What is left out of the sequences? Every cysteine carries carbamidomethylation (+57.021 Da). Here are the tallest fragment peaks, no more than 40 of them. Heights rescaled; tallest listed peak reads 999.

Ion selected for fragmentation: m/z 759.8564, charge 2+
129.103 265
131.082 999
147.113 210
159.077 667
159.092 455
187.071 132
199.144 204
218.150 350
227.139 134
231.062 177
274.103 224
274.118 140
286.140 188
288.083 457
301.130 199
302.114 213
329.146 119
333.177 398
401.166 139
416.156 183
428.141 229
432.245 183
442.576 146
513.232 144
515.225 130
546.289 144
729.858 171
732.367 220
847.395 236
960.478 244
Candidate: SADDGLIDWNVDAK
Match confidence: 0.99
Molecular formula: C65H99N17O25
Monoisotopic mass: 1517.6998 Da
Share of listed intensity explained: 90%
Cleavages seen: 10 of 13
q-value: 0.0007
Neutral mass: 1517.698 Da
Residues the ladder does not order: S1-A2, D4-L6
Peak identities: 131.082 -> a2, 159.077 -> b2, 288.083 -> int(DDG), 159.092 -> Imm-W, 333.177 -> y3, 218.150 -> y2, 129.103 -> y1-H2O, 960.478 -> y8, 847.395 -> y7, 428.141 -> b5-H2O, 274.103 -> b3, 732.367 -> y6, 302.114 -> int(DW), 147.113 -> y1, 301.130 -> int(WN), 286.140 -> int(DGL), 416.156 -> int(DWN), 432.245 -> y4, 231.062 -> int(DD), 546.289 -> y5, 274.118 -> int(DW-CO), 401.166 -> int(DDGL), 187.071 -> int(AD), 515.225 -> int(DWNV), 329.146 -> int(NVD)

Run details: Proteolysis was carried out with trypsin. Instrument of acquisition: Q Exactive.